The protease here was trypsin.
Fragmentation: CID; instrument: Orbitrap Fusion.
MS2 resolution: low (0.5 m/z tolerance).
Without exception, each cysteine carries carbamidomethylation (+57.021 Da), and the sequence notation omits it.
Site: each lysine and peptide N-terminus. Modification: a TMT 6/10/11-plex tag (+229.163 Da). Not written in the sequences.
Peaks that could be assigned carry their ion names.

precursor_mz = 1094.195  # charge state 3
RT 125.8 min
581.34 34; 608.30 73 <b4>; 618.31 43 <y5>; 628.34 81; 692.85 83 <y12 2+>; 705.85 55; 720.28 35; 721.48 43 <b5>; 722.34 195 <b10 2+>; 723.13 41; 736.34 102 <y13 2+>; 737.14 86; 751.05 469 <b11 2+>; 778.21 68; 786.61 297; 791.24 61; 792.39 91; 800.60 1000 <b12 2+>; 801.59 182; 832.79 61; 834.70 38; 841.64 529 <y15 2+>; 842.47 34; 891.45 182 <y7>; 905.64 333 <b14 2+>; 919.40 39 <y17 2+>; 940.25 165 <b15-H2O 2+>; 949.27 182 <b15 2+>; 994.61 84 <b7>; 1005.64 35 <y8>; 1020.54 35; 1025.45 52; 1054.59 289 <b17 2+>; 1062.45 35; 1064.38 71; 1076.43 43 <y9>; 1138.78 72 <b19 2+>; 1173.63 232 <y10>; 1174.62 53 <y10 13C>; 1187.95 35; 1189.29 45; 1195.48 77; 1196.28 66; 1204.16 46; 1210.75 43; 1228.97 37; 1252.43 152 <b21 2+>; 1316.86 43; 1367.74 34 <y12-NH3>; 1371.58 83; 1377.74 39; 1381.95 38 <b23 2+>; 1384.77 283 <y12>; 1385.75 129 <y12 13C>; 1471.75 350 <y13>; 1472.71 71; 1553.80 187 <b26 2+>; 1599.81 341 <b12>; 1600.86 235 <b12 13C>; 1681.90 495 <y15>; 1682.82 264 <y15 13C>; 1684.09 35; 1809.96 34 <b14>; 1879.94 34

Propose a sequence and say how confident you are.
SPGHILCCECGVPISPNPANICVACLR
Probability correct: 0.99
Other possibilities: nothing close